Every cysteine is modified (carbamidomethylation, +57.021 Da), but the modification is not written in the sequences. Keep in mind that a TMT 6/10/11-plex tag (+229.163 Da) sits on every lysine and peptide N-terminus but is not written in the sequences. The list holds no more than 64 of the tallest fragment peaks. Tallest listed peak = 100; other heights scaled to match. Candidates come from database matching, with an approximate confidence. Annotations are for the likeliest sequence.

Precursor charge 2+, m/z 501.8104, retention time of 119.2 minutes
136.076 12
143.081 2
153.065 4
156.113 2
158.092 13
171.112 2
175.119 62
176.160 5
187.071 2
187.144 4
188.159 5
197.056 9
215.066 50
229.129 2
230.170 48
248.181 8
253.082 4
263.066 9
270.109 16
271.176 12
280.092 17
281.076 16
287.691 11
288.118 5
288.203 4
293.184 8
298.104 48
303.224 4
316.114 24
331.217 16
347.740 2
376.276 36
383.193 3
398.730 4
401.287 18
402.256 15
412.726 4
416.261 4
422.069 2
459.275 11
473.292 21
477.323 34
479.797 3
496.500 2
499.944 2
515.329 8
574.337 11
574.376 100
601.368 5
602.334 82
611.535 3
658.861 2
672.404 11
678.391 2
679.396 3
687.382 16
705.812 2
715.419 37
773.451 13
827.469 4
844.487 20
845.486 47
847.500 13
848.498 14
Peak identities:
ion	m/z
y_1 +R	175.119
y_2 +I	288.203
y_3 +I	401.287
y_5 +EA	601.368
y_6 +A	672.404
b_1 +T	331.217
b_2 +A	402.256
b_4 +EA	602.334
b_5 +I	715.419
y_1-NH3	158.092
y_2-NH3	271.176
a_1	303.224
a_4	574.337
tag ion	230.170
Match: TAEAIIR
ID confidence: 75%
Other candidates: TAEALLR (10%); TAAEIIR (5%)

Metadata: Species: Homo sapiens. Enzymatic digestion was performed using trypsin. Data were collected with HCD fragmentation on Q Exactive.